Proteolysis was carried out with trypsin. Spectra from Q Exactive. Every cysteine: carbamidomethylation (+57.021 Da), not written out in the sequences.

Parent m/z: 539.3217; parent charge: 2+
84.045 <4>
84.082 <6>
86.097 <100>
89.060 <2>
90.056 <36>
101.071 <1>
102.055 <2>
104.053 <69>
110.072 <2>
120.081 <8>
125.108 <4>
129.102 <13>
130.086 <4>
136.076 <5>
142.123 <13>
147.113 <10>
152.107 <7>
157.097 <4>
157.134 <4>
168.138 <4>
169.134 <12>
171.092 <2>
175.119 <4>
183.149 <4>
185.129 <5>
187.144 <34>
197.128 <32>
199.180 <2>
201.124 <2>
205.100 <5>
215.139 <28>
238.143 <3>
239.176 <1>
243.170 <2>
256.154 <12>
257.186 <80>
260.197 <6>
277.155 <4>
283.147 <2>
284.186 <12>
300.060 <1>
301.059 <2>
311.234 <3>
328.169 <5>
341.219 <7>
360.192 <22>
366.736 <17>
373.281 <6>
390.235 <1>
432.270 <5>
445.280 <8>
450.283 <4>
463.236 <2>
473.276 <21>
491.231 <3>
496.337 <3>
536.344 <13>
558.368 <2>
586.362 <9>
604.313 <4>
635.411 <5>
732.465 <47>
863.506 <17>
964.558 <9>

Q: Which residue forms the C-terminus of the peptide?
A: K = lysine.

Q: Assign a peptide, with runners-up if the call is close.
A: LTMPVYLLK - very high, 99%

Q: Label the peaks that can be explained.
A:
84.082,K-NH3 immonium
86.097,L/I immonium
104.053,M immonium
129.102,y1-H2O
130.086,y1-NH3
136.076,Y immonium
147.113,y1
187.144,a2
197.128,b2-H2O
215.139,b2
243.170,y2-NH3
260.197,y2
277.155,int(YL)
328.169,b3-H2O
360.192,int(PVY)
366.736,y6++
373.281,y3
390.235,int(YLL)
473.276,int(PVYL)
491.231,int(MPVY)
536.344,y4
586.362,int(PVYLL)
635.411,y5
732.465,y6
863.506,y7
964.558,y8

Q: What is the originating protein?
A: Patatin-like phospholipase family protein (MXAN_3780, Q1D5W1), residues 843 to 851.

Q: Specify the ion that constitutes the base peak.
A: The peak at m/z 86.097 is L/I immonium: the immonium ion of leucine or isoleucine.

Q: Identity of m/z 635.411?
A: The annotation at m/z 635.411 is y5, which stands for the last 5 residues (VYLLK), charge 1+.